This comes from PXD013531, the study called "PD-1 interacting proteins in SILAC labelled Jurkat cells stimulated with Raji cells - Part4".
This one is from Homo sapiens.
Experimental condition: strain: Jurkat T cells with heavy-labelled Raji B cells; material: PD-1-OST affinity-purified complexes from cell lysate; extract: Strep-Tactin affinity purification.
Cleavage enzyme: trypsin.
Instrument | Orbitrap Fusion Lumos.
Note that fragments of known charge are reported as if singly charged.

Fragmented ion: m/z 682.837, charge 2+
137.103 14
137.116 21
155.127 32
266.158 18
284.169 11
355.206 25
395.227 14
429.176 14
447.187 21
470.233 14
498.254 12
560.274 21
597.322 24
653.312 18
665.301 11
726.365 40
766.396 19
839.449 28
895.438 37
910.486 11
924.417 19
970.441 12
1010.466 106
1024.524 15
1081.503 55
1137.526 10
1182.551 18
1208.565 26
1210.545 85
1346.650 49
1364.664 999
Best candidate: R(+10.01)LDEELEDAEK(+8.01) (confident, 99%)
Calculated monoisotopic mass: 1363.6586 Da | Explained intensity: 83% | Backbone bonds with an ion: 7 of 10 | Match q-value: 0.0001 | Protein's organism: Homo sapiens | Stretches of unproven order: R1-D3
Assigned peaks: y1 155.127, y2 284.169, y3 355.206, y4 470.233, y8 970.441, b3 395.227, b5 653.312, b6 766.396, b7 895.438, b8 1010.466, b9 1081.503, b10 1210.545, y1-H2O 137.116, y2-H2O 266.158, a10 1182.551, precursor 1364.664